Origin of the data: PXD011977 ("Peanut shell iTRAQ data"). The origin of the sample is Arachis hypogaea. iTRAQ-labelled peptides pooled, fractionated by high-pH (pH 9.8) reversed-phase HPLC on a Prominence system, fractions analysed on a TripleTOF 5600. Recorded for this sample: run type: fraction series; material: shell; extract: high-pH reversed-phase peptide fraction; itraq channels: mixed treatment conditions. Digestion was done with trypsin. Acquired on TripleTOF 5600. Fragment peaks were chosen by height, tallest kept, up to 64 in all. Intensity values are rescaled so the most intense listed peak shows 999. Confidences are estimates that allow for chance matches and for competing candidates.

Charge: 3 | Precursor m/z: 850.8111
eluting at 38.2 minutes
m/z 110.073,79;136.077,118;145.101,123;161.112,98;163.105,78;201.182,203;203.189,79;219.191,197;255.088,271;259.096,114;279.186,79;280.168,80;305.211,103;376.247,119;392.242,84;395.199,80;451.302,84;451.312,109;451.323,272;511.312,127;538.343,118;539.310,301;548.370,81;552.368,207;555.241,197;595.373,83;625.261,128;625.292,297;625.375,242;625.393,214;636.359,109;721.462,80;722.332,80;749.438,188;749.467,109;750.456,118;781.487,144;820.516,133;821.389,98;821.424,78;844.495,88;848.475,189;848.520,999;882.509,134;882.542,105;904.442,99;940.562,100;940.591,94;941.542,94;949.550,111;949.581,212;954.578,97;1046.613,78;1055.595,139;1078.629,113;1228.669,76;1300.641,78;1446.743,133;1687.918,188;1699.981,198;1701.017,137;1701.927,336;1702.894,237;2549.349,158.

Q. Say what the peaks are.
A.
mz,ion
451.32,y1 +K[iTRAQ8plex]
538.34,y2 +S
625.38,y3 +S
882.51,y6 +TGV
1078.63,y8 +PV
1702.89,y14
392.24,b1 +[iTRAQ8plex]-S
539.31,b2 +F
636.36,b3 +P
749.44,b4 +L
848.52,b5 +V
511.31,a2
820.52,a5
305.21,tag ion

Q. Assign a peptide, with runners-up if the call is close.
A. [iTRAQ8plex]-SFPLVPPSLDDPVTGVSSK[iTRAQ8plex] (confidence 0.99)

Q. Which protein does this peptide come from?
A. Cysteine-rich receptor-like protein kinase (Ahy_A09g042321, A0A445BFH8), residues 30 to 48.

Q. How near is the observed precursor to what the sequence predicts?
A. With a calculated m/z of 850.8140, the error comes to -3.4 ppm.